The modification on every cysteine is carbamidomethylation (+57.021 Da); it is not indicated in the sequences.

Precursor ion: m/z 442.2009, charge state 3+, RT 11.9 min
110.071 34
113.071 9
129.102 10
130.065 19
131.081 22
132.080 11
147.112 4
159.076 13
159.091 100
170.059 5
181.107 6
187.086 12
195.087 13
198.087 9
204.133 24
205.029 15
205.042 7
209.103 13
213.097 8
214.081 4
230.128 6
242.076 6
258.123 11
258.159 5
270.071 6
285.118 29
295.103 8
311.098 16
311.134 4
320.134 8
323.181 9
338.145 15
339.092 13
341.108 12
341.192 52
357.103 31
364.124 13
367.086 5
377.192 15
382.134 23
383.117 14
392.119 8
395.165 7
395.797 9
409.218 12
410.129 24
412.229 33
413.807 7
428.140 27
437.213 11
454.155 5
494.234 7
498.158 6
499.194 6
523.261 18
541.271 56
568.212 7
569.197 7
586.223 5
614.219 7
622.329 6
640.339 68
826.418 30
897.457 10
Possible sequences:
  ASN[Ammonia-loss]GDAWVEAHGK 0.70
Neutral mass: 1323.581 Da
Ion assignments: y1 147.112 | y2 204.133 | y3 341.192 | y4 412.229 | y5 541.271 | y6 640.339 | y7 826.418 | y8 897.457 | b2 159.076 | b5 428.140 | y1-H2O 129.102 | y3-H2O 323.181 | y5-H2O 523.261 | y6-H2O 622.329 | b4-H2O 295.103 | b5-H2O 410.129 | a2 131.081 | int(AH-CO) 181.107 | int(HG) 195.087 | int(AH) 209.103 | int(AW-CO) 230.128 | int(SN[Ammonia-loss]G) 242.076 | int(AW) 258.123 | int(N[Ammonia-loss]GD) 270.071 | int(EAH-H2O) 320.134 | int(EAH) 338.145 | int(N[Ammonia-loss]GDA) 341.108 | int(SN[Ammonia-loss]GD) 357.103 | int(EAHG) 395.165 | int(VEAH) 437.213 | Imm-H 110.071 | Imm-W 159.091

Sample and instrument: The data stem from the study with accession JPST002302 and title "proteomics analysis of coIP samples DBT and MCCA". The sample was obtained from Mus musculus. Sample details: genotype: wild type; treatment: IgG control pull-down. Digested with trypsin. Tandem mass spectra were obtained on Q Exactive by means of HCD fragmentation.